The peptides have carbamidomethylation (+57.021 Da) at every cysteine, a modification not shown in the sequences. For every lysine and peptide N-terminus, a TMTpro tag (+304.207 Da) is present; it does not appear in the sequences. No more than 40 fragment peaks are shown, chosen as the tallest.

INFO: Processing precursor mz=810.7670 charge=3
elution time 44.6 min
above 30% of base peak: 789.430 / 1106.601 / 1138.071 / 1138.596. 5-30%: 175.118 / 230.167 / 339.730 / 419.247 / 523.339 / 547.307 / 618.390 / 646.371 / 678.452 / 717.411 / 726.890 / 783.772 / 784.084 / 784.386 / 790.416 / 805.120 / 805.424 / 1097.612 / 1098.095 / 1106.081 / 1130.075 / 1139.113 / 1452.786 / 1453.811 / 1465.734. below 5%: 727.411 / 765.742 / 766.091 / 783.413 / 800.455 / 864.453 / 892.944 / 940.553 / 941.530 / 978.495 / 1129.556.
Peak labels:
- y1 +R, 175.118
- y3 +AK, 678.452
- y3++, 339.730
- y5 +FD, 940.553
- y10, 1452.786
- y10++, 726.890
- y13++ +AM(ox)N, 892.944
- b1 +N, 419.247
- b2 +Q, 547.307
- b3 +V, 646.371
- b4 +A, 717.411
- b5 +M(ox), 864.453
- b6 +N, 978.495
- b5-CH4SO, 800.455
- a3, 618.390
- prec-CH4SO+++, 789.430
Match: NQVAM(ox)NPTNTVFDAKR - strong, 90%
Calculated mass: 2429.2982 Da; Explained intensity: 44%; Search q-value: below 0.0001; Neutral mass: 2429.279 Da

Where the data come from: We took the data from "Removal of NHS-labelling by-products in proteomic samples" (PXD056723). Species in the dataset: Homo sapiens and Bos taurus. Tryptic digests labelled with TMTpro, quenched/treated with Tris, hydroxylamine or methylamine (or methanol, ammonium hydroxide for protein mix, 3 h); channels pooled and phosphopeptides enriched with magnetic Zr IMAC beads; LC-MS/MS on Orbitrap Ascend. Recorded for this sample: strain: Expi293; material: cell line tryptic peptides; treatment: Tris quench. Cleavage enzyme: trypsin. MS/MS on Orbitrap Ascend, fragmentation by HCD.